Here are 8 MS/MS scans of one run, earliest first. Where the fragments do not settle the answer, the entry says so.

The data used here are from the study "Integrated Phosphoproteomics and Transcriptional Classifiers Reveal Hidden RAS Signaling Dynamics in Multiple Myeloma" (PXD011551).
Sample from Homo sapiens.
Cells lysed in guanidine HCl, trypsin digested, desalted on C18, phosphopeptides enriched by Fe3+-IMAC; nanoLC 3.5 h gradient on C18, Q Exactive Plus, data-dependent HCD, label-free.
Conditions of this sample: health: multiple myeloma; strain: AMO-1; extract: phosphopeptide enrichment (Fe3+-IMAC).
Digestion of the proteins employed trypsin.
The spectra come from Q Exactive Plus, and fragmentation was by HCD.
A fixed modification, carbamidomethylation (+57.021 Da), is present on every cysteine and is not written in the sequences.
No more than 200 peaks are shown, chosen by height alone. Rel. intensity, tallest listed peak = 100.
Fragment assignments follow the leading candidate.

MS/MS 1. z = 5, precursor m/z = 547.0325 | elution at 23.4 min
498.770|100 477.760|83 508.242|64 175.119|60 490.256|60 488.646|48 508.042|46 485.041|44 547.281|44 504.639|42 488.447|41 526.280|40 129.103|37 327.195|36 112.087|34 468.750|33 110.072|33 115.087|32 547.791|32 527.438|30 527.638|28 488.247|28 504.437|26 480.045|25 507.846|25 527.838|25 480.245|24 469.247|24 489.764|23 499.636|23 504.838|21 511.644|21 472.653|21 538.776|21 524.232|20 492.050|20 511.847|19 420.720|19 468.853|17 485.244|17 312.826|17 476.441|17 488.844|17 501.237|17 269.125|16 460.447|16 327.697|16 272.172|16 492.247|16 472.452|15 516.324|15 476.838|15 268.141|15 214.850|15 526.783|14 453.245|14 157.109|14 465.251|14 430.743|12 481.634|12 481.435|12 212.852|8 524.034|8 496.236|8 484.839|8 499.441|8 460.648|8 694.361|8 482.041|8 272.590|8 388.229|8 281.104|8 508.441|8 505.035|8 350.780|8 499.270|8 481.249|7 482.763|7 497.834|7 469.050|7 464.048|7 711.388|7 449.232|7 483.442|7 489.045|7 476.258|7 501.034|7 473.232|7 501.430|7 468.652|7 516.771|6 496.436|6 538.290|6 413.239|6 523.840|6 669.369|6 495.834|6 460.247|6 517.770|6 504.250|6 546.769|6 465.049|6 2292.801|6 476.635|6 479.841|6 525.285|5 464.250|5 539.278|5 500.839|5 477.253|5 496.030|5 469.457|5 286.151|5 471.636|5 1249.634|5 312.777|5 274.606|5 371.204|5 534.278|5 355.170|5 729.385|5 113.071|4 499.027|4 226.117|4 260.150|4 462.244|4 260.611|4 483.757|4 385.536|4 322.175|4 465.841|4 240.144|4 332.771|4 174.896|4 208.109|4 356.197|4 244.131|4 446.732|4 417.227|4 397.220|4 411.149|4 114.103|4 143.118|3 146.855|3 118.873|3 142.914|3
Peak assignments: no assignments
Potential peptides: not identified

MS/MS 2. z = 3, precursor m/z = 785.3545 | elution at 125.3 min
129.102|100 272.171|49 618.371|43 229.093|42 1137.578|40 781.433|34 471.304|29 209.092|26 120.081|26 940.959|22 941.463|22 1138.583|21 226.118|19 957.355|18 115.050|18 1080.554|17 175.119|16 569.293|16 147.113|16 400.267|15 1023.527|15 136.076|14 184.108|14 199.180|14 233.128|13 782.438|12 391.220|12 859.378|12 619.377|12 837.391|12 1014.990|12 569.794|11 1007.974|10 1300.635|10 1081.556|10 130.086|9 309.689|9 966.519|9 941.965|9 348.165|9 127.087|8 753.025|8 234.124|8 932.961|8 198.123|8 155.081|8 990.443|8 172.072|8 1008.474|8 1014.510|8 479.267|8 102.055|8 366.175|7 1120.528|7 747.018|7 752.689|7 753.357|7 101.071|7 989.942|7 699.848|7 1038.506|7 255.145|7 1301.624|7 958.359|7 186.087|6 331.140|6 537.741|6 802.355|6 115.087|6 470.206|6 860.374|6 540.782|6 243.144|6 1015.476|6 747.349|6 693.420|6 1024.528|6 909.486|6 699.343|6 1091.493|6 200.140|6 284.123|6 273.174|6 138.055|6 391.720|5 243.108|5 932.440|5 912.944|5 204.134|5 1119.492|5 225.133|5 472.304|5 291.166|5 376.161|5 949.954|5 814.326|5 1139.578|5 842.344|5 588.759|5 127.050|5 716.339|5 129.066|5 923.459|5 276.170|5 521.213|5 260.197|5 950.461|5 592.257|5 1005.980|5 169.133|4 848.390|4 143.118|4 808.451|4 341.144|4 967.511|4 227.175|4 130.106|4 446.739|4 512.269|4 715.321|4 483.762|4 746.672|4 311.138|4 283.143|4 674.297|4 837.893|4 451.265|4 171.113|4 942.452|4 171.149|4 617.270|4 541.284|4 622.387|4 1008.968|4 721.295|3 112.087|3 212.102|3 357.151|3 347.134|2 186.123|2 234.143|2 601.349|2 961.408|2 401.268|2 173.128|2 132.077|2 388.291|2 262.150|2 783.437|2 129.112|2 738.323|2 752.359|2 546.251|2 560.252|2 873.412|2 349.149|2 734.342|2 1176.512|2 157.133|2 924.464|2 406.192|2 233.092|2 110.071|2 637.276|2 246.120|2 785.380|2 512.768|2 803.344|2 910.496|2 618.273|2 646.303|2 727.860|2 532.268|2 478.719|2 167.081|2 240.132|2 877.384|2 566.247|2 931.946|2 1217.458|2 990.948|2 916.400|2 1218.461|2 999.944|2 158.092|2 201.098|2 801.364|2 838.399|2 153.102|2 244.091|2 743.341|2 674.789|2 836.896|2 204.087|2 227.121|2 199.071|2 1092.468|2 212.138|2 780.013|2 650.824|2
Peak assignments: 175.119 y1 +R | 272.171 y2 +P | 400.267 y3 +K | 471.304 y4 +A | 618.371 y5 +F | 309.689 y5 2+ | 781.433 y6 +Y | 391.220 y6 2+ | 909.486 y7 +Q | 966.519 y8 +G | 483.762 y8 2+ | 1023.527 y9 +G | 512.269 y9 2+ | 1080.554 y10 +G | 540.782 y10 2+ | 1137.578 y11 +G | 569.293 y11 2+ | 1300.635 y12 +Y | 650.824 y12 2+ | 699.343 y13 2+ +P | 727.860 y14 2+ +G | 989.942 y19 2+ | 115.050 b2 +GG | 229.093 b3 +N | 376.161 b4 +F | 646.303 b7 +GGR | 957.355 b10 +S(ph)SG | 1217.458 b12 +PY | 158.092 y1-NH3 | 255.145 y2-NH3 | 601.349 y5-NH3 | 446.739 y7-NH3 2+ | 532.268 y10-NH3 2+ | 940.959 y19-H3PO4 2+ | 715.321 b8-H3PO4 | 802.355 b9-H3PO4 | 859.378 b10-H3PO4 | 478.719 b11-H3PO4 2+ | 1119.492 b12-H3PO4 | 560.252 b12-H3PO4 2+ | 1176.512 b13-H3PO4 | 588.759 b13-H3PO4 2+ | 617.270 b14-H3PO4 2+ | 674.297 b16-H3PO4 2+ | 738.323 b17-H3PO4 2+ | 201.098 a3 | 348.165 a4 | 752.689 parent-H3PO4 3+ | 127.087 internal-GP-CO | 155.081 internal-GP | 172.072 internal-GN | 186.087 internal-GQ | 200.140 internal-AK | 243.108 internal-GGQ | 283.143 internal-YF-CO | 311.138 internal-YF | 349.149 internal-GQY | 101.071 Q immonium | 112.087 R-NH3 immonium | 120.081 F immonium | 129.112 R immonium | 136.076 Y immonium | 273.174 y2 13C | 391.720 y6 2+ 13C | 401.268 y3 13C | 472.304 y4 13C | 512.768 y9 2+ 13C | 541.284 y10 2+ 13C | 569.794 y11 2+ 13C | 619.377 y5 13C | 699.848 y13 2+ 13C | 753.025 parent-H3PO4 3+ 13C | 753.357 parent-H3PO4 3+ 13C2 | 782.438 y6 13C | 783.437 y6 13C2 | 860.374 b10-H3PO4 13C | 910.496 y7 13C | 941.463 y19-H3PO4 2+ 13C | 941.965 y19-H3PO4 2+ 13C2 | 958.359 b10 13C | 990.443 y19 2+ 13C | 990.948 y19 2+ 13C2 | 1024.528 y9 13C | 1081.556 y10 13C | 1138.583 y11 13C | 1139.578 y11 13C2 | 1218.461 b12 13C
Potential peptides: {"GGNFGGRS(ph)SGPYGGGGQYFAKPR": "70%", "GGNFGGRSS(ph)GPYGGGGQYFAKPR": "30%"}
Same sequence; the site is what is uncertain.
Protein match: Heterogeneous nuclear ribonucleoprotein A1 (HNRNPA1, P09651); Species: Homo sapiens

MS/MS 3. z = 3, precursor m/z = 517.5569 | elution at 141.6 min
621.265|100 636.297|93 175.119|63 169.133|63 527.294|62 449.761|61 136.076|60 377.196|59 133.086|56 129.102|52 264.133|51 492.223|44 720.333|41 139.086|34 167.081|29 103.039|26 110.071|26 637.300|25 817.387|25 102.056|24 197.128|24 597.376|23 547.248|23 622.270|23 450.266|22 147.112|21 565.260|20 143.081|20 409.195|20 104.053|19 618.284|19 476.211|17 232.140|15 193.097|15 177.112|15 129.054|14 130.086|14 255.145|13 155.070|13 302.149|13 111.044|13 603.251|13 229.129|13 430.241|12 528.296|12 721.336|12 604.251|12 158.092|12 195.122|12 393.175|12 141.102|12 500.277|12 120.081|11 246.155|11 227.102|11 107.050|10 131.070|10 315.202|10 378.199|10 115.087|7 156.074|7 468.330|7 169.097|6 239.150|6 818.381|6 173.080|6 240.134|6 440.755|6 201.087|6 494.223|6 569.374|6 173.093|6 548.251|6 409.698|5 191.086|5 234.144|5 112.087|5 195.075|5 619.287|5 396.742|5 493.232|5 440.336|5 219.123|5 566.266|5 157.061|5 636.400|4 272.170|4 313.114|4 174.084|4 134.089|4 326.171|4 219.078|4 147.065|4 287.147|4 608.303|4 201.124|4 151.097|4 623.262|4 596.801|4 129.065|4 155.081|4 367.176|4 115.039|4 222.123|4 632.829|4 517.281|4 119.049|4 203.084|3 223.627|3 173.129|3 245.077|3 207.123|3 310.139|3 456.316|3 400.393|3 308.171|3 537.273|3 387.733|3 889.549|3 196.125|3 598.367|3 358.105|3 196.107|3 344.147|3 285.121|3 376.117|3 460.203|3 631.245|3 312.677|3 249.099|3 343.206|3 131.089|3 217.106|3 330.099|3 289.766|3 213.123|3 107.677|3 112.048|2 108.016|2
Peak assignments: 175.119 y1 +R | 246.155 y2 +A | 377.196 y3 +M | 492.223 y4 +D | 621.265 y5 +E | 720.333 y6 +V | 817.387 y7 +P | 409.195 y7 2+ | 158.092 y1-NH3 | 229.129 y2-NH3 | 603.251 y5-H2O | 167.081 b2-H3PO4 | 264.133 b3-H3PO4 | 393.175 b4-H3PO4 | 494.223 b5-H3PO4 | 565.260 b6-H3PO4 | 636.297 b7-H3PO4 | 240.134 internal-AAP | 326.171 internal-PVE | 344.147 internal-VED | 358.105 internal-EDM-H2O | 376.117 internal-EDM | 102.056 E immonium | 104.053 M immonium | 112.087 R-NH3 immonium | 378.199 y3 13C | 409.698 y7 2+ 13C | 566.266 b6-H3PO4 13C | 622.270 y5 13C | 637.300 b7-H3PO4 13C | 721.336 y6 13C
Potential peptides: {"S(ph)PPETAAPVEDMAR": "99%"}
Formula: C61H100N17O26PS; Share of listed intensity explained: 40%; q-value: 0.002

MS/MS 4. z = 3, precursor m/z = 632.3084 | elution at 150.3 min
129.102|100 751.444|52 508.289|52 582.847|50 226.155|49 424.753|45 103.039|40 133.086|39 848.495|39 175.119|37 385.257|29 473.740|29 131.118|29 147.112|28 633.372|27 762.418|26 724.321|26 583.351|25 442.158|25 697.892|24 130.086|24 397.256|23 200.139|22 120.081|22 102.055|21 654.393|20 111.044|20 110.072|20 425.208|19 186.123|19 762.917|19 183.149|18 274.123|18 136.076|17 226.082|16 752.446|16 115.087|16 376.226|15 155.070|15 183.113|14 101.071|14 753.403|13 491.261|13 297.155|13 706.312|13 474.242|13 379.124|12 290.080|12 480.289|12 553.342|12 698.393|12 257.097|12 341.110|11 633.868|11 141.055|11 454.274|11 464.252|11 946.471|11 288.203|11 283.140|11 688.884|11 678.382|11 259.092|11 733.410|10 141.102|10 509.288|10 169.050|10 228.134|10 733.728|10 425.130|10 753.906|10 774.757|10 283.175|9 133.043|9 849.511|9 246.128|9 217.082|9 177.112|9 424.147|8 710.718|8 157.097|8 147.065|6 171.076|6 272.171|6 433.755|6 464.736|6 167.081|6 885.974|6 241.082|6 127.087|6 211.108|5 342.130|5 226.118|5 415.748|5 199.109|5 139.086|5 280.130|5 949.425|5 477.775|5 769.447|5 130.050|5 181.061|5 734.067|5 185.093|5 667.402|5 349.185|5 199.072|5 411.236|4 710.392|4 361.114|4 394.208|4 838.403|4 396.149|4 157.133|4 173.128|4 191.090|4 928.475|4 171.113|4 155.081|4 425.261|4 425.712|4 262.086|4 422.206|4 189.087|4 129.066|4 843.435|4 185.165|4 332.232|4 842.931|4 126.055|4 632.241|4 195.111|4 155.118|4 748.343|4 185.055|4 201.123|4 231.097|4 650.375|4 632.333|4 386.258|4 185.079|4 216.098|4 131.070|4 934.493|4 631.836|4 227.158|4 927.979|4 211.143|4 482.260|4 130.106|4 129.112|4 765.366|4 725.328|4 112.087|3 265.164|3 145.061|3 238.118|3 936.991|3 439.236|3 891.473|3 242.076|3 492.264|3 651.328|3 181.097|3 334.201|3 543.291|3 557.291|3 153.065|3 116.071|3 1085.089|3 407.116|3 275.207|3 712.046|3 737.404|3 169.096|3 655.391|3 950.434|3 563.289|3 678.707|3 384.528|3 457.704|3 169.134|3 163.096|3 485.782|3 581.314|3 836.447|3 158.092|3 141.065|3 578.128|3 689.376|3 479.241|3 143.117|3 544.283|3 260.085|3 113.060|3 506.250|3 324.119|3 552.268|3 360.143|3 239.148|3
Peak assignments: 175.119 y1 +R | 288.203 y2 +I | 385.257 y3 +P | 651.328 y5 +VS(ph) | 425.208 y7 2+ +PT | 946.471 y8 +P | 473.740 y8 2+ | 226.082 b2 +(pyro)-QN | 341.110 b3 +D | 442.158 b4 +T | 724.321 b7 +PKG | 949.425 b9 +PQ | 158.092 y1-NH3 | 454.274 y4-H3PO4 | 553.342 y5-H3PO4 | 654.393 y6-H3PO4 | 751.444 y7-H3PO4 | 376.226 y7-H3PO4 2+ | 848.495 y8-H3PO4 | 424.753 y8-H3PO4 2+ | 464.736 y8-H2O 2+ | 678.382 y13-H3PO4 2+ | 424.147 b4-H2O | 425.130 b4-NH3 | 706.312 b7-H2O | 283.140 internal-GPQ | 283.175 internal-PKG | 411.236 internal-KGPQ | 508.289 internal-PKGPQ | 101.071 Q immonium | 112.087 R-NH3 immonium | 129.112 R immonium | 386.258 y3 13C | 425.712 y7 2+ 13C | 474.242 y8 2+ 13C | 509.288 internal-PKGPQ 13C | 655.391 y6-H3PO4 13C | 725.328 b7 13C | 752.446 y7-H3PO4 13C | 950.434 b9 13C
Potential peptides: {"(pyro)-QNDTPKGPQPPTVS(ph)PIR": "98%"}
Formula: C79H128N23O29P; Share of listed intensity explained: 30%; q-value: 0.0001; Protein match: 28S rRNA (cytosine(4447)-C(5))-methyltransferase (NOP2, P46087); Species: Homo sapiens

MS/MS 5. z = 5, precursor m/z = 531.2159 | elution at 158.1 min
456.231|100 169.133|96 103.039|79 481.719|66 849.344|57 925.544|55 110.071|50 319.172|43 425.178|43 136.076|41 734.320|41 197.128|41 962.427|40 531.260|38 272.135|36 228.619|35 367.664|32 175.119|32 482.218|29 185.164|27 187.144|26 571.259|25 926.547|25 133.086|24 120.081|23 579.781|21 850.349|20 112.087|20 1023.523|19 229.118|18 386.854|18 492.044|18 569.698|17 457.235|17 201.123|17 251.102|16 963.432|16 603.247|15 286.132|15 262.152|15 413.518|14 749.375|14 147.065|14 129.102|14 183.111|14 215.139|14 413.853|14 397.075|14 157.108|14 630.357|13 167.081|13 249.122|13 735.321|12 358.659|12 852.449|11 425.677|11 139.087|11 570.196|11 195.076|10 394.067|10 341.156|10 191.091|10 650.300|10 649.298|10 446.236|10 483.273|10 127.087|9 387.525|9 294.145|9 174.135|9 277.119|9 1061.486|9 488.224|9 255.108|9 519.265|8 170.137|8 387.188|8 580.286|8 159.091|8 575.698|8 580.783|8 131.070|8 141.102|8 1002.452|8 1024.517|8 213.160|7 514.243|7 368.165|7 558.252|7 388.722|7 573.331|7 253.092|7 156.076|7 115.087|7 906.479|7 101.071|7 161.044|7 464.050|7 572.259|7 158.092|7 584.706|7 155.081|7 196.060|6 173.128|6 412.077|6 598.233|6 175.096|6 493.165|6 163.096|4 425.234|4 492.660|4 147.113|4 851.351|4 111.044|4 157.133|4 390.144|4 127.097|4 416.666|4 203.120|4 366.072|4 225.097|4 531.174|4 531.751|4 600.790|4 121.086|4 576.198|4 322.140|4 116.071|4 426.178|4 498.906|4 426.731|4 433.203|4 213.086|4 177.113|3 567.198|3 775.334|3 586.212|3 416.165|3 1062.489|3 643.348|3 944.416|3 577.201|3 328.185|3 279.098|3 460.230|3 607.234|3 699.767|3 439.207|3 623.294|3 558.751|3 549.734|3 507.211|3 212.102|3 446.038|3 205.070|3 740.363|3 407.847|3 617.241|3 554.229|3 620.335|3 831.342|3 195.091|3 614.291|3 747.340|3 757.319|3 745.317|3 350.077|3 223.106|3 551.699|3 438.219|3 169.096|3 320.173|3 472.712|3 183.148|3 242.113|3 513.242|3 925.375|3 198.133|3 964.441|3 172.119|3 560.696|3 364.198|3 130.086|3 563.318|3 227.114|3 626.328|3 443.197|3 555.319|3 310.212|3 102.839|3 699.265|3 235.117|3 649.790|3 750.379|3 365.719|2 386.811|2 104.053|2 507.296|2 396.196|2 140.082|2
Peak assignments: no assignments
Potential peptides: no confident match

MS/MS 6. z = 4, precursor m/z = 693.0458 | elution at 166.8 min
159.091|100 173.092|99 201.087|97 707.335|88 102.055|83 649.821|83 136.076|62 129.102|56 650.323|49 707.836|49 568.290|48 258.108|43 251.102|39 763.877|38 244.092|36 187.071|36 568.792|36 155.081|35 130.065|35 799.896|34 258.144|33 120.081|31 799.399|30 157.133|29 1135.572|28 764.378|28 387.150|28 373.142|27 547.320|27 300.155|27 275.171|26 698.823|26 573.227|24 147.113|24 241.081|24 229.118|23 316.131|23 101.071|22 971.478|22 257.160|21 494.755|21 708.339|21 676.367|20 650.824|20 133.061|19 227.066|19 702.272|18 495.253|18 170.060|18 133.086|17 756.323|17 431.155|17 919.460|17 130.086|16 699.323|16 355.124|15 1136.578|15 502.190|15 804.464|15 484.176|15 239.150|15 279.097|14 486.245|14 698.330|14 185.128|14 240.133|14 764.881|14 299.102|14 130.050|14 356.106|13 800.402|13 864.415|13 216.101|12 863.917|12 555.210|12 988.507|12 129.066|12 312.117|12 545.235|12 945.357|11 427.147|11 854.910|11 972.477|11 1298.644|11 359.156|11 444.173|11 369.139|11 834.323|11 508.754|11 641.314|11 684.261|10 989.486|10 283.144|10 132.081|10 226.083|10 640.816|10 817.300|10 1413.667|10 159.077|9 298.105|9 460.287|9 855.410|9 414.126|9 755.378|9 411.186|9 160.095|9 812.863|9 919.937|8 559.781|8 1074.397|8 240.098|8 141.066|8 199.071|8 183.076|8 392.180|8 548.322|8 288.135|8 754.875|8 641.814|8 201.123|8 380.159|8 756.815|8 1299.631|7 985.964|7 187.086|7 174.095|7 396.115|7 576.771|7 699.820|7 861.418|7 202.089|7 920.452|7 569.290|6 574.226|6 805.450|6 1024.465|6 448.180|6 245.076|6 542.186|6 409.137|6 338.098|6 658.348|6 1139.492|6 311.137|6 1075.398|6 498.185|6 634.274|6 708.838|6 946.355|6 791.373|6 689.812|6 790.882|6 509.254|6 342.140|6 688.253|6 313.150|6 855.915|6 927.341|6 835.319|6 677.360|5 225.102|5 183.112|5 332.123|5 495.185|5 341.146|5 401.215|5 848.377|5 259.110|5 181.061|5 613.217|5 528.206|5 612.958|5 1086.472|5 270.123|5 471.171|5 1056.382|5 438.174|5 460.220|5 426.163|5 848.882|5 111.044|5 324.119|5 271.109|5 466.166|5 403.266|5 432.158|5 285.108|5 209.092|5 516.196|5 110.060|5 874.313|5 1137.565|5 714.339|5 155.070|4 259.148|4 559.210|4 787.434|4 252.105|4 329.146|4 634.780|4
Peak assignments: 147.113 y1 +K | 275.171 y2 +Q | 403.266 y3 +K | 460.287 y4 +G | 547.320 y5 +S | 183.112 y5 3+ | 676.367 y6 +E | 804.464 y7 +K | 1086.472 y9 +S(ph)D | 756.323 y12 2+ +DYF | 812.863 y13 2+ +L | 848.377 y14 2+ +A | 201.087 b2 +AE | 258.108 b3 +G | 387.150 b4 +E | 573.227 b5 +W | 702.272 b6 +E | 817.300 b7 +D | 945.357 b8 +Q | 1074.397 b9 +E | 129.102 y1-H2O | 130.086 y1-NH3 | 257.160 y2-H2O | 258.144 y2-NH3 | 658.348 y6-H2O | 787.434 y7-NH3 | 988.507 y9-H3PO4 | 494.755 y9-H3PO4 2+ | 1135.572 y10-H3PO4 | 568.290 y10-H3PO4 2+ | 1298.644 y11-H3PO4 | 649.821 y11-H3PO4 2+ | 1413.667 y12-H3PO4 | 707.335 y12-H3PO4 2+ | 763.877 y13-H3PO4 2+ | 799.399 y14-H3PO4 2+ | 863.917 y15-H3PO4 2+ | 183.076 b2-H2O | 240.098 b3-H2O | 369.139 b4-H2O | 684.261 b6-H2O | 927.341 b8-H2O | 1056.382 b9-H2O | 173.092 a2 | 359.156 a4 | 545.235 a5 | 157.133 internal-AL-CO | 159.077 internal-EG-CO | 185.128 internal-AL | 187.071 internal-EG | 201.123 internal-LD-CO | 227.066 internal-ED-H2O | 229.118 internal-LD | 244.092 internal-DQ | 245.076 internal-ED | 251.102 internal-DY-CO | 279.097 internal-DY | 283.144 internal-YF-CO | 288.135 internal-EW-CO | 300.155 internal-ALD | 311.137 internal-YF | 316.131 internal-EW | 329.146 internal-QEA | 392.180 internal-LDY | 401.215 internal-SGKQ | 426.163 internal-DYF | 431.155 internal-WED | 444.173 internal-DQEA | 502.190 internal-EGEW | 559.210 internal-WEDQ | 101.071 Q immonium | 102.055 E immonium | 120.081 F immonium | 136.076 Y immonium | 159.091 W immonium | 160.095 W immonium 13C | 174.095 a2 13C | 202.089 b2 13C | 252.105 internal-DY-CO 13C | 259.110 b3 13C | 259.148 y2-NH3 13C | 432.158 internal-WED 13C | 495.253 y9-H3PO4 2+ 13C | 548.322 y5 13C | 568.792 y10-H3PO4 2+ 13C | 569.290 y10-H3PO4 2+ 13C2 | 574.226 b5 13C | 650.323 y11-H3PO4 2+ 13C | 650.824 y11-H3PO4 2+ 13C2 | 707.836 y12-H3PO4 2+ 13C | 708.339 y12-H3PO4 2+ 13C2 | 708.838 y12-H3PO4 2+ 13C3 | 764.378 y13-H3PO4 2+ 13C | 764.881 y13-H3PO4 2+ 13C2 | 799.896 y14-H3PO4 2+ 13C | 800.402 y14-H3PO4 2+ 13C2 | 848.882 y14 2+ 13C | 864.415 y15-H3PO4 2+ 13C | 946.355 b8 13C | 1075.398 b9 13C | 1136.578 y10-H3PO4 13C
Potential peptides: {"AEGEWEDQEALDYFS(ph)DKESGKQK": "99%"}
Formula: C116H170N29O48P; Share of listed intensity explained: 70%; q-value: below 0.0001; Protein match: Bcl-2-associated transcription factor 1 (BCLAF1, Q9NYF8); Species: Homo sapiens

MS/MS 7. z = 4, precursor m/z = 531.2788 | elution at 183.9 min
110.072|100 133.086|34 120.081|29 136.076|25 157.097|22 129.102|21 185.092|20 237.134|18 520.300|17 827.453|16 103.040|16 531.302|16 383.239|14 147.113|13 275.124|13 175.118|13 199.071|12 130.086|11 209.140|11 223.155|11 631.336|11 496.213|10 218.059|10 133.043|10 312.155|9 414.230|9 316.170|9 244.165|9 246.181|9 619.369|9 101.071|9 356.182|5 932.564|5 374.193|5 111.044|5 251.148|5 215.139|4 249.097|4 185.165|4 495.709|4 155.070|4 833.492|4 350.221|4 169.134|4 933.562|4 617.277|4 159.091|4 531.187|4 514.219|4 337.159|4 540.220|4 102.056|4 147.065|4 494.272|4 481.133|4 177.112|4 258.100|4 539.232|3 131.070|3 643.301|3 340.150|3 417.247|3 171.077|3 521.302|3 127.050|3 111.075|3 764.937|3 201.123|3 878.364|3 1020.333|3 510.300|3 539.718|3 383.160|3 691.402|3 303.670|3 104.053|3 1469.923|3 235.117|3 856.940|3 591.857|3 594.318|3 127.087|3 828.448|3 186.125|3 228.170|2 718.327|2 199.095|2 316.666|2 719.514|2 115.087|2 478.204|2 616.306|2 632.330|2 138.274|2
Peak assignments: 147.113 y1 +K | 246.181 y2 +V | 383.239 y3 +H | 520.300 y4 +H | 619.369 y5 +V | 833.492 y7 +TI | 417.247 y7 2+ | 932.564 y8 +V | 591.857 y10 2+ +HI | 691.402 y12 2+ +AQ | 764.937 y13 2+ +F | 510.300 y13 3+ | 185.092 b2 +SP | 481.133 b4 +S(ph)E | 539.232 b9 2+ | 129.102 y1-H2O | 130.086 y1-NH3 | 228.170 y2-H2O | 383.160 b4-H3PO4 | 643.301 b6-H3PO4 | 157.097 a2 | 337.159 internal-AQH | 350.221 internal-HIV | 374.193 internal-VHH | 101.071 Q immonium | 102.056 E immonium | 110.072 H immonium | 120.081 F immonium | 111.075 H immonium 13C | 521.302 y4 13C | 933.562 y8 13C
Potential peptides: {"SPS(ph)ELFAQHIVTIVHHVK": "85%", "S(ph)PSELFAQHIVTIVHHVK": "15%"}
Same sequence; the site is what is uncertain.
Formula: C94H149N26O28P; Share of listed intensity explained: 46%; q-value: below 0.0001; Protein match: Thyroid hormone receptor-associated protein 3 (THRAP3, Q9Y2W1); Species: Homo sapiens

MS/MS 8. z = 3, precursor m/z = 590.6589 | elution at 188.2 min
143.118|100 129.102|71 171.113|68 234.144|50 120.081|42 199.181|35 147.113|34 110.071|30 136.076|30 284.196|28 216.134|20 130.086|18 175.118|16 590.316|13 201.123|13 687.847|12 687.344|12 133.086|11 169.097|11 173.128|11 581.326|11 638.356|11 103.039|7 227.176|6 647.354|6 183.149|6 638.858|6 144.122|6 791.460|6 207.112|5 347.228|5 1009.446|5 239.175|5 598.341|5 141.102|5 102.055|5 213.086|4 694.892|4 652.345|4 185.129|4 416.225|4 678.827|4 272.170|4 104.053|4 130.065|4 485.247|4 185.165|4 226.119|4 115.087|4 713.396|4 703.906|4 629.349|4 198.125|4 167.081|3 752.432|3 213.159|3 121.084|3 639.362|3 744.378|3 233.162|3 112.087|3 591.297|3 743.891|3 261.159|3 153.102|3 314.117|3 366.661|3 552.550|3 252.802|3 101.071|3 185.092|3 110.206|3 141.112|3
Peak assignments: 147.113 y1 +K | 234.144 y2 +S | 347.228 y3 +L | 581.326 y5 +SF | 791.460 y7 +PI | 687.344 y12 2+ | 743.891 y13 2+ +I | 171.113 b2 +AV | 284.196 b3 +L | 129.102 y1-H2O | 130.086 y1-NH3 | 216.134 y2-H2O | 638.356 y12-H3PO4 2+ | 678.827 y12-NH3 2+ | 694.892 y13-H3PO4 2+ | 153.102 b2-H2O | 143.118 a2 | 173.128 internal-IS-CO | 185.129 internal-IA | 185.165 internal-VL-CO | 199.181 internal-LI-CO | 201.123 internal-IS | 213.159 internal-VL | 227.176 internal-LI | 233.162 internal-FL-CO | 261.159 internal-FL | 416.225 internal-ASTR | 112.087 R-NH3 immonium | 120.081 F immonium | 121.084 F immonium 13C | 144.122 a2 13C | 638.858 y12-H3PO4 2+ 13C | 639.362 y12-H3PO4 2+ 13C2 | 687.847 y12 2+ 13C
Potential peptides: {"AVLIASTRS(ph)PISFLSK": "80%", "AVLIAS(ph)TRSPISFLSK": "15%", "AVLIAST(ph)RSPISFLSK": "5%"}
Same sequence; the site is what is uncertain.
Protein match: [F-actin]-monooxygenase MICAL3 (MICAL3, Q7RTP6); Species: Homo sapiens